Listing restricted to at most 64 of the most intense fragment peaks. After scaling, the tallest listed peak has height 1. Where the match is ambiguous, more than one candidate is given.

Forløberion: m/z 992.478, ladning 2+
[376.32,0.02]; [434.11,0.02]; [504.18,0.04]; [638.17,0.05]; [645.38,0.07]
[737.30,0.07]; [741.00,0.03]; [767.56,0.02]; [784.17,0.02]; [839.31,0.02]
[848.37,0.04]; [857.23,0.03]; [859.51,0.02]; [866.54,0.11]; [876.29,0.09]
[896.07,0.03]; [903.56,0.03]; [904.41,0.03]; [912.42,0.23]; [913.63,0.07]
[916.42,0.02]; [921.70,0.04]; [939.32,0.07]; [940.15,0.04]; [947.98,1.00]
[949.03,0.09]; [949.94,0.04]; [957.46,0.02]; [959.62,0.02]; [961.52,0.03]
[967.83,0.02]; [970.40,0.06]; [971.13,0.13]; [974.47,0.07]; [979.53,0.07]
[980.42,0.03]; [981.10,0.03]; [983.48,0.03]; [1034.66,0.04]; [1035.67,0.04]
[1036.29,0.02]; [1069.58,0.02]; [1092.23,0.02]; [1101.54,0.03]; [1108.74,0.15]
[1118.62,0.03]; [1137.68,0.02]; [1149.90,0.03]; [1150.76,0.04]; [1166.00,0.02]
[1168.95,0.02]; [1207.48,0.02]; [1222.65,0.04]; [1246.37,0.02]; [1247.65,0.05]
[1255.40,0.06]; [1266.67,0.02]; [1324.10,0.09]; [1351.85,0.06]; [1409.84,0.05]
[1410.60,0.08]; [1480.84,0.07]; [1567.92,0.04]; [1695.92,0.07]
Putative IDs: {"[TMT6plex]-GFGFVELENEESQQAA": "99%"}
Calculated monoisotopic mass: 1982.9424 Da; Intensity explained: 26%; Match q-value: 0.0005; From protein: Single-stranded TG1-3 DNA-binding protein (PAPYR_3937, A0ABQ8UKZ5); Protein positions: 205-220; Neutral mass: 1982.941 Da; Specificity: one end was not made by the enzyme; Residues whose order the peaks leave open: G1-V5, Q14-A16
Matched peaks:
504.18 y5
737.30 b5
848.37 b6-H2O
859.51 y8-NH3
866.54 b6
876.29 y8
961.52 b7-H2O
979.53 b7
980.42 b7+i
1101.54 y10-NH3
1108.74 b8
1118.62 y10
1222.65 b9
1247.65 y11
1351.85 b10
1480.84 b11
1567.92 b12
1695.92 b13

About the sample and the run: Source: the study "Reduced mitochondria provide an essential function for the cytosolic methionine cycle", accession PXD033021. Organism(s): Paratrimastix pyriformis. Experimental condition: material: cells; tmt channels: differential centrifugation subcellular fractions (LOPIT). The peptides come from proteins digested with trypsin. Spectra from Orbitrap Fusion, fragmentation method CID. Low-resolution MS/MS; allow 0.5 m/z on fragment masses.